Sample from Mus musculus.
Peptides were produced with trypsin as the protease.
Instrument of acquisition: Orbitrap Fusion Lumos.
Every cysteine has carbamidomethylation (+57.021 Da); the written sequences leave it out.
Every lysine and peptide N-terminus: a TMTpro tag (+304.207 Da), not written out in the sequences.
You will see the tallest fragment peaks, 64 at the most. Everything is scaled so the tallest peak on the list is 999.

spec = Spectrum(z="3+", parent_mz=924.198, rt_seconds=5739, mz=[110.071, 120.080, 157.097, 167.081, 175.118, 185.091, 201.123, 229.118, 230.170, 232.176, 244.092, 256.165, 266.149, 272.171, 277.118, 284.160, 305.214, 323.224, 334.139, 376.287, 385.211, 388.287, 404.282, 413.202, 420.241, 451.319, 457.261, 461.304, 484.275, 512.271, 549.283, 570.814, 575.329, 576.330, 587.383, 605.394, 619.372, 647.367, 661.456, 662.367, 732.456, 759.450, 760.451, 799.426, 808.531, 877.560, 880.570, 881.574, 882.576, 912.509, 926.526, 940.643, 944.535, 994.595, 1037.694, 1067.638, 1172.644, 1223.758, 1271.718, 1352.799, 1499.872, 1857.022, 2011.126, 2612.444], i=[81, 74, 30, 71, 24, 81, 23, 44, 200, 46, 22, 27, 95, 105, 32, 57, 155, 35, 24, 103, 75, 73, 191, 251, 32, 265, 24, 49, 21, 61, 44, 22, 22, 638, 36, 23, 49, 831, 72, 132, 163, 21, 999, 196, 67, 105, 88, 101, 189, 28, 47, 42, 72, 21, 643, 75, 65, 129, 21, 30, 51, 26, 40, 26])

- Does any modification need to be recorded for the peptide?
  None.

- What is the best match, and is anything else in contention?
  VGDAIPSVEVFEGEPGKK [99%]

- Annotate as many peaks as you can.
  760.451 is b5+, 647.367 is b4+, 1037.694 is y4+, 576.330 is b3+, 451.319 is y1+, 413.202 is PSVE internal, 404.282 is b1+, 732.456 is a5+, 305.214 is tag ion, 1223.758 is y6+, 376.287 is a1+, 266.149 is PSV-H2O internal, 185.091 is PS internal, 120.080 is immonium F, 944.535 is b7+, 167.081 is PS-H2O internal, 1172.644 is b9+, 512.271 is PSVEV internal, 284.160 is PSV internal, 1499.872 is y8+, 461.304 is b2+, 619.372 is a4+, 926.526 is b7-H2O+, 229.118 is VE internal, 940.643 is y3+, 2011.126 is y13+, 587.383 is PGK internal, 277.118 is FE internal, 157.097 is PS-CO internal, 1352.799 is y7+, 334.139 is FEG internal, 201.123 is VE-CO internal, 244.092 is GDA internal, 1271.718 is b10+

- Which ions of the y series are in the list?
  y1, y3, y4, y6, y7, y8 and y13.

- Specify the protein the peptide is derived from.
  Peroxiredoxin-5, mitochondrial (Prdx5, P99029), residues 54 to 71.